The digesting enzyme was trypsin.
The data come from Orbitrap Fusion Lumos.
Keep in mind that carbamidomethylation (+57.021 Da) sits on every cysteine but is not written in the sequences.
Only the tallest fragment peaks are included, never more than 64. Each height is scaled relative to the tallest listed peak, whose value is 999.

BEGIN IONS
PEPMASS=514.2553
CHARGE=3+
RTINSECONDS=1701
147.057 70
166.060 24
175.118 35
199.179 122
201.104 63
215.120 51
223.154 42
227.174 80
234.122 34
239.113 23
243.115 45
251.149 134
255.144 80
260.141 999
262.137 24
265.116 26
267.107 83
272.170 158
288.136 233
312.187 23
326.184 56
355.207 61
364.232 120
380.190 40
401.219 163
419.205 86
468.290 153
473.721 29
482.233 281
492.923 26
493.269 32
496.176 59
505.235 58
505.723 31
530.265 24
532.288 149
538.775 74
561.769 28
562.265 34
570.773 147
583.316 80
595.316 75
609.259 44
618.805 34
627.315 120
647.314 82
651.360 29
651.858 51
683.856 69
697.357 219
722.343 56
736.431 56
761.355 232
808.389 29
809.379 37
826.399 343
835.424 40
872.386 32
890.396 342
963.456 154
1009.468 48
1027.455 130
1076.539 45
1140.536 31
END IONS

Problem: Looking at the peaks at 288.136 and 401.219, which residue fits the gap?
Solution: The gap is 113.083, which matches leucine or isoleucine (L/I), residue mass 113.084.

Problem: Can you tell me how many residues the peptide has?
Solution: 12 amino acid residues.

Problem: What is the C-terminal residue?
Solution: R = arginine.

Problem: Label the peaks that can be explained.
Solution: 147.057 = a1 | 175.118 = y1 | 199.179 = LI-CO internal | 223.154 = LH-CO internal | 227.174 = LI internal | 239.113 = HE-CO internal | 251.149 = LH internal | 255.144 = y2-NH3 | 260.141 = a2 | 267.107 = HE internal | 272.170 = y2 | 288.136 = b2 | 326.184 = b5^2+ | 355.207 = y3-CH4SO | 364.232 = ILH internal | 380.190 = LHE internal | 401.219 = b3 | 419.205 = y3 | 468.290 = y4-CH4SO | 492.923 = parent-CH4SO^3+ | 496.176 = HEND internal | 505.235 = b8^2+ | 505.723 = y8-NH3^2+ | 532.288 = y4 | 538.775 = y9-CH4SO^2+ | 561.769 = y9-H2O^2+ | 562.265 = y9-NH3^2+ | 570.773 = y9^2+ | 583.316 = y5-CH4SO | 595.316 = y10-CH4SO^2+ | 618.805 = y10-NH3^2+ | 627.315 = y10^2+ | 647.314 = y5 | 651.360 = b5 | 651.858 = y11-CH4SO^2+ | 683.856 = y11^2+ | 697.357 = y6-CH4SO | 761.355 = y6 | 826.399 = y7-CH4SO | 872.386 = y7-H2O | 890.396 = y7 | 963.456 = y8-CH4SO | 1009.468 = b8 | 1027.455 = y8 | 1076.539 = y9-CH4SO | 1140.536 = y9

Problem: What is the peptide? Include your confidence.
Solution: {"(carb)-MLILHENDLM(ox)PR": "probable"}

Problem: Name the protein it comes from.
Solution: Two component transcriptional regulator, winged helix family (Fjoh_3460, A5FEA3), residues 171 to 182.